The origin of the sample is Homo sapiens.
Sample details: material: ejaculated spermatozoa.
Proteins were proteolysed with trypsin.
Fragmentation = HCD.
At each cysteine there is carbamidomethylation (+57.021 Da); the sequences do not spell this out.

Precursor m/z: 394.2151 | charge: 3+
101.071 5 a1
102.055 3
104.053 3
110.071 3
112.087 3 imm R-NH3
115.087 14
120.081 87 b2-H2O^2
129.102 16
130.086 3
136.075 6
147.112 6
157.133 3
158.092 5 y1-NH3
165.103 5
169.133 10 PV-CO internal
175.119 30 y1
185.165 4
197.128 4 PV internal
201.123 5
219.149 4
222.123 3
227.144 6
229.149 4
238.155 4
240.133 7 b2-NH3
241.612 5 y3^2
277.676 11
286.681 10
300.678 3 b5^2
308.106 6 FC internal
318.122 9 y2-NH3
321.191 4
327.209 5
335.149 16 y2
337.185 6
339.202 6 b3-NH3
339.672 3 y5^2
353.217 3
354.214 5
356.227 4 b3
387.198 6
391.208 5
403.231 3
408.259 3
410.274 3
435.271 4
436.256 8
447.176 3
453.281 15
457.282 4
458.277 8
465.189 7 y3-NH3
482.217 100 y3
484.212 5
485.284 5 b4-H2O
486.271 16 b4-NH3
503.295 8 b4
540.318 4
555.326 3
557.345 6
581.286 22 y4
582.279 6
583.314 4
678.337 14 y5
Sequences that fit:
* QKVFPVFCR [0.99]
Mods: only the fixed ones; Precursor error: +1.0 ppm; Bond coverage: 6 of 8; Source protein: Zinc finger MYND domain-containing protein 10 (ZMYND10, O75800); Species: Homo sapiens; Observed mass: 1179.623 Da